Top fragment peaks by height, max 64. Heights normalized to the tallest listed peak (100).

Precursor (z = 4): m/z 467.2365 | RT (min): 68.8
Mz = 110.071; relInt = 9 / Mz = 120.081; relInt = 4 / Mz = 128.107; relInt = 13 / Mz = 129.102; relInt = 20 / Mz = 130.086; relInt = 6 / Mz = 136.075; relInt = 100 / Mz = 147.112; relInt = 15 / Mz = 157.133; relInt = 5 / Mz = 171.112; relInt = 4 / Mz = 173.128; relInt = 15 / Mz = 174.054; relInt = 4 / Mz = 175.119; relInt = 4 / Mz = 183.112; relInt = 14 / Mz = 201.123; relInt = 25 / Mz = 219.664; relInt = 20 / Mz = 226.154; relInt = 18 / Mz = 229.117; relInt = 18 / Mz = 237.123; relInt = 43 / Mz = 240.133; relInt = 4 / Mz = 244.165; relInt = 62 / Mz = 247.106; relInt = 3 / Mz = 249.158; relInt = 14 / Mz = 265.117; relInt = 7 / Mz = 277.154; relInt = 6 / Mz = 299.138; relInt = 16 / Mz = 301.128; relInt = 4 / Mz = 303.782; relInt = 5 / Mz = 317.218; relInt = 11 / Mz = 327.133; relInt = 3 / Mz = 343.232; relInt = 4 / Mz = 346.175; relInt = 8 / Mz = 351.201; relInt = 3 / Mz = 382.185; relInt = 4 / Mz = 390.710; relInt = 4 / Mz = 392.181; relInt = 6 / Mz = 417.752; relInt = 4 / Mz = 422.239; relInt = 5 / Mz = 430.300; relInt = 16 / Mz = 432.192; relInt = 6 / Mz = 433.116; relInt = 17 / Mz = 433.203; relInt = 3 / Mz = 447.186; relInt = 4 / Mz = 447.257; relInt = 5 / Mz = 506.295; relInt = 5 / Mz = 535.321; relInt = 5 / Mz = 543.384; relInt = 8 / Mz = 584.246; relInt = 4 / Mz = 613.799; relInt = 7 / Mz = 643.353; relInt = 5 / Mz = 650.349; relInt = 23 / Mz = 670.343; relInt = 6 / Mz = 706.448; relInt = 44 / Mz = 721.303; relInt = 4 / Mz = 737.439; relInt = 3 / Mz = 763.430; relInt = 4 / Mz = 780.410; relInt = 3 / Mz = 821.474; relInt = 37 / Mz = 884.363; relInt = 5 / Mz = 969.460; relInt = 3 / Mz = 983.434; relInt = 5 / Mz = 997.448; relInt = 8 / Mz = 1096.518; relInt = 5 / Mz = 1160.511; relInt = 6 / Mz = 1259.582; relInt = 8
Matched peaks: 147.112 = y1, 244.165 = y2, 343.232 = y3, 506.295 = y4, 643.353 = y5, 780.410 = y6, 390.710 = y6^2, 447.257 = y7^2, 613.799 = y9^2, 670.343 = y10^2, 201.123 = b2, 129.102 = y1-H2O, 130.086 = y1-NH3, 226.154 = y2-H2O, 183.112 = b2-H2O, 346.175 = b3-H2O, 173.128 = a2, 392.181 = int. YLD, 447.186 = int. LDW(diox), 584.246 = int. DW(diox)IH, 110.071 = Imm-H, 136.075 = Imm-Y
Proposed sequence: VTYYLDW(diox)IHHYVPK, probability 0.85
PTMs: dioxidation on W7
Share of listed intensity explained: 45%
Backbone bonds with an ion: 10 of 13
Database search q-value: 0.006
Residues the ladder does not order: V1-T2, D6-W7

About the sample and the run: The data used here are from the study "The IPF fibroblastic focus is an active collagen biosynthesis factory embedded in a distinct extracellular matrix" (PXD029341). Taxonomy: Homo sapiens. Recorded for this sample: material: lung tissue, laser capture microdissected; clinical group: idiopathic pulmonary fibrosis. Proteolysis: trypsin. Setup: Q Exactive HF, HCD.